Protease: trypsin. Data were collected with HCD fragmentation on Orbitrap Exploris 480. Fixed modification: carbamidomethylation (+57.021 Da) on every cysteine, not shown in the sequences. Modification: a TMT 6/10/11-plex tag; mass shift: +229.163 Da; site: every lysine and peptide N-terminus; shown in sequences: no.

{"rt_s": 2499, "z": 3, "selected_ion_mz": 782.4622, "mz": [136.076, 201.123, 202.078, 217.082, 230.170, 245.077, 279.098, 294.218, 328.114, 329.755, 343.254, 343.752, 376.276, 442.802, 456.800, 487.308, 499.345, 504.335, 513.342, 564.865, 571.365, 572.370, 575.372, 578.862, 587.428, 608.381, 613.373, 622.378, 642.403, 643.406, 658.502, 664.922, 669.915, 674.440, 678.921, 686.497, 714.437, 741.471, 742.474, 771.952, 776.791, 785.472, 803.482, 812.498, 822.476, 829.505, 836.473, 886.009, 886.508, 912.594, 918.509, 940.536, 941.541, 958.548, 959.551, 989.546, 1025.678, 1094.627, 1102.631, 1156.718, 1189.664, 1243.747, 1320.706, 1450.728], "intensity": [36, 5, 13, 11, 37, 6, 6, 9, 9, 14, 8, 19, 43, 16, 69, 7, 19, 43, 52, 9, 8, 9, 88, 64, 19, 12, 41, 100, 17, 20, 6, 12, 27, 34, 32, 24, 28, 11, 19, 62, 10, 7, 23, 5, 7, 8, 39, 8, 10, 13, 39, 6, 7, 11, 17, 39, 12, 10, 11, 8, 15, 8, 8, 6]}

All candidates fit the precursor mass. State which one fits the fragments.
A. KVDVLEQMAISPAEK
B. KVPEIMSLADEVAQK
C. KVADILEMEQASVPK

Best fit: B

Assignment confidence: 99%
Peaks accounted for: 201.123 internal-SL, 217.082 internal-DE-CO, 230.170 cleaved tag, 245.077 internal-DE, 294.218 b1^2+, 343.752 b2^2+, 376.276 y1, 456.800 b4^2+, 487.308 y2-NH3, 504.335 y2, 513.342 b5^2+, 575.372 y3, 578.862 b6^2+, 587.428 b1, 613.373 b7-H2O^2+, 622.378 b7^2+, 658.502 a2, 669.915 b8-H2O^2+, 674.440 y4, 678.921 b8^2+, 686.497 b2, 714.437 b9^2+, 771.952 b10^2+, 776.791 p-NH3^3+, 785.472 y5-H2O, 803.482 y5, 836.473 b11^2+, 886.009 b12^2+, 886.508 b12^2+ isotope, 912.594 b4, 918.509 y6, 989.546 y7, 1025.678 b5, 1102.631 y8, 1156.718 b6, 1189.664 y9, 1243.747 b7, 1320.706 y10